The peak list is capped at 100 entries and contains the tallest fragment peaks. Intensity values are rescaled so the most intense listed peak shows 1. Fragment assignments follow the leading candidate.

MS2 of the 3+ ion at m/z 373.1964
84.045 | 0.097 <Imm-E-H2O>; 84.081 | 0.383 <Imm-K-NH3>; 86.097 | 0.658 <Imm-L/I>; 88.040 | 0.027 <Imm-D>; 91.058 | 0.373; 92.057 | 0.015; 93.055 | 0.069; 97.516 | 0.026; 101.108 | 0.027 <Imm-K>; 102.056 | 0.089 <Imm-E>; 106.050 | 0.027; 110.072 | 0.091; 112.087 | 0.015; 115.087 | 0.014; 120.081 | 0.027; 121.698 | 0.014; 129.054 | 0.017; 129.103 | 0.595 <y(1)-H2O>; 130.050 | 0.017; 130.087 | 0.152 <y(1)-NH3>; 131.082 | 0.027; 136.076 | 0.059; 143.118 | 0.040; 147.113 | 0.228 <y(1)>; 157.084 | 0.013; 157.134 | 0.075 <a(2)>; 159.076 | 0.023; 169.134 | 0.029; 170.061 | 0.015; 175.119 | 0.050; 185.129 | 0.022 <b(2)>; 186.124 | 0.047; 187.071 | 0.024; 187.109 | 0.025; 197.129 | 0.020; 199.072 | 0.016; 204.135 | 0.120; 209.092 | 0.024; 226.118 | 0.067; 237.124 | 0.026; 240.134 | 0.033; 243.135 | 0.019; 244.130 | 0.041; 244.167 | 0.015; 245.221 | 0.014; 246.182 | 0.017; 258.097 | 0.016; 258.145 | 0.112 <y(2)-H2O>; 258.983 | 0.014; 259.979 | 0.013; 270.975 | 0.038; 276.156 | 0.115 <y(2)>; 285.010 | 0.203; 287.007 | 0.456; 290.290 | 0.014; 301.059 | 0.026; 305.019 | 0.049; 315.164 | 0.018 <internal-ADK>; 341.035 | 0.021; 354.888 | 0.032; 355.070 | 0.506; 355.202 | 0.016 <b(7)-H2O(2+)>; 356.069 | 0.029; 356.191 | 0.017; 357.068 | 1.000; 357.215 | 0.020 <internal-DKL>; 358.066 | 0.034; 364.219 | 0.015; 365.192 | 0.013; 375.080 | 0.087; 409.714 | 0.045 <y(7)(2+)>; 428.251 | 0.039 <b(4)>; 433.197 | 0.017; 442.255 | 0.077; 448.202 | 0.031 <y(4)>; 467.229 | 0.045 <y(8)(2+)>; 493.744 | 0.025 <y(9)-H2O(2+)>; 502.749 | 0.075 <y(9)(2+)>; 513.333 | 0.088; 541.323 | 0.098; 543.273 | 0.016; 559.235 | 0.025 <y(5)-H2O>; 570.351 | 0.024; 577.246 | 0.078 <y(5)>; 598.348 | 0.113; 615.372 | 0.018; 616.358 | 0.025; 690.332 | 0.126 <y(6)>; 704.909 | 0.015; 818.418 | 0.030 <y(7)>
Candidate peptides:
1. LADKLEGDEK [near certain]
Mods: none
Formula: C47H80N12O19
Theoretical neutral mass: 1116.5663 Da
Precursor mass error: +1.0 ppm
Bonds covered: 8 of 9
Observed mass: 1116.567 Da
Residues whose order the peaks leave open: G7-D8

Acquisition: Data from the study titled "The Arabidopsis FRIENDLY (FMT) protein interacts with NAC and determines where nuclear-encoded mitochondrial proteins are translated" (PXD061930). This one is from Arabidopsis thaliana. Experimental condition: material: seedlings; time: 8 days growth, 6 h biotin labelling; medium: liquid medium; extract: streptavidin-purified biotinylated proteins, on-bead trypsin digest. The digesting enzyme was trypsin. Measurements were performed with Q Exactive Plus as the instrument.